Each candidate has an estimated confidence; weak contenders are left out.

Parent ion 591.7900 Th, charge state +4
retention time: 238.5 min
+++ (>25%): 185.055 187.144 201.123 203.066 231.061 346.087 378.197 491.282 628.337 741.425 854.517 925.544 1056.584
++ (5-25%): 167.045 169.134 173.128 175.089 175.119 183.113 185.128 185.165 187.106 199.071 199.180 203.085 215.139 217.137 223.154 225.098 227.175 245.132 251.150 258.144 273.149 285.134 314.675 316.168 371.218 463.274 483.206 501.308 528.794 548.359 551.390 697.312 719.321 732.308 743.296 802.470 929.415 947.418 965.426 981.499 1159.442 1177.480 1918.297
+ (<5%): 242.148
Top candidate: DDDLFHSYTTIMALIHLGSSK 99%
Mods: none
Theoretical neutral mass: 2363.1467 Da
Precursor mass error: -6.7 ppm
Matched intensity: 70%
Protein: F-box only protein 22 (FBXO22, Q8NEZ5)
Residues: 383-403
Peak labels: 378.197 -> y4 | 491.282 -> y5 | 628.337 -> y6 | 314.675 -> y6++ | 741.425 -> y7 | 371.218 -> y7++ | 854.517 -> y8 | 925.544 -> y9 | 463.274 -> y9++ | 1056.584 -> y10 | 528.794 -> y10++ | 231.061 -> b2 | 346.087 -> b3 | 743.296 -> b6 | 1177.480 -> b10-H2O | 203.066 -> a2 | 175.089 -> int. MA-CO | 185.128 -> int. AL | 187.144 -> int. TI-CO | 199.180 -> int. LI-CO | 203.085 -> int. MA | 215.139 -> int. TI | 217.137 -> int. IM-CO | 223.154 -> int. IH-CO | 225.098 -> int. HS | 227.175 -> int. LI | 245.132 -> int. IM | 251.150 -> int. IH | 258.144 -> int. LGS | 285.134 -> int. FH | 316.168 -> int. IMA

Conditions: Material from Homo sapiens was analysed. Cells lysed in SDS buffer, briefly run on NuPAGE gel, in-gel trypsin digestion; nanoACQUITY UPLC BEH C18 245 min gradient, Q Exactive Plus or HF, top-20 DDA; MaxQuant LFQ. Experimental condition: strain: OVISE; material: cultured cells; genotype: ARID1A mutant with tet-inducible wild-type ARID1A; treatment: vehicle (DMSO); time: 96 h; medium: RPMI 1640 with 10% fetal calf serum. Protease for the digest: trypsin. Precursors were fragmented using HCD.